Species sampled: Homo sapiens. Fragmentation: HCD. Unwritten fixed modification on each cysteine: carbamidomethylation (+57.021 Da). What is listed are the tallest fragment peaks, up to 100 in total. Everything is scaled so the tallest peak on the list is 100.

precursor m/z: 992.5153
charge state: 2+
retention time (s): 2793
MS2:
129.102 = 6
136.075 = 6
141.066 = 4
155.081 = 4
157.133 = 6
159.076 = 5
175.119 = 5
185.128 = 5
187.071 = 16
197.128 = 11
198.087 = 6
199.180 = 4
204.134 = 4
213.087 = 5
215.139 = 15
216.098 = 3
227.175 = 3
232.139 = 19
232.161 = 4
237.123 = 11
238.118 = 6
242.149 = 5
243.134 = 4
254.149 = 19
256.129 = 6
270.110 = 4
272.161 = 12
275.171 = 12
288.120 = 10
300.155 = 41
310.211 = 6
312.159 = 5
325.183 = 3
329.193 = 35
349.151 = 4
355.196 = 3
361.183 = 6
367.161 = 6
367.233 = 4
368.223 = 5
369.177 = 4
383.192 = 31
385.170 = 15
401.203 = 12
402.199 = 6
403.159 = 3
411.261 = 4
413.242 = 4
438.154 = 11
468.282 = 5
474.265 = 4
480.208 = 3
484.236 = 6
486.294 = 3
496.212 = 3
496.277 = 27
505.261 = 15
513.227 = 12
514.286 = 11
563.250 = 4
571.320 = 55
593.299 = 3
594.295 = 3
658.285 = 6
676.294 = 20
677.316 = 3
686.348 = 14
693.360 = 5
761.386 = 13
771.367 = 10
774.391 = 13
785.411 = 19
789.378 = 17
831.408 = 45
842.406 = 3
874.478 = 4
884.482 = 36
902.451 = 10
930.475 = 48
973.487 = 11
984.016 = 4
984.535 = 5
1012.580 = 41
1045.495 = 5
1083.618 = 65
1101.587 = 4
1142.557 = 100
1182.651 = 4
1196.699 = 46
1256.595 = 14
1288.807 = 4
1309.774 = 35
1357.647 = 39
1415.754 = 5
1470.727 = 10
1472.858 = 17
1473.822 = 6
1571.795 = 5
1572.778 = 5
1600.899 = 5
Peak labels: 175.12 (y1), 232.14 (y2), 361.18 (y3), 474.27 (y4), 774.39 (y7), 831.41 (y8), 930.48 (y9), 1045.50 (y10), 1142.56 (y11), 1256.60 (y12), 1357.65 (y13), 1470.73 (y14), 1571.80 (y15), 187.07 (b2), 300.16 (b3), 413.24 (b4), 514.29 (b5), 496.28 (b5-H2O), 159.08 (a2), 272.16 (a3), 486.29 (a5), 369.18 (internal-PDVG)
Proposed sequence: GEIITITNPDVGGGWLEGR, probability 0.90
Modified residues: none | Mass error: +5.0 ppm | Backbone bonds with an ion: 15 of 18 | Measured neutral mass: 1983.016 Da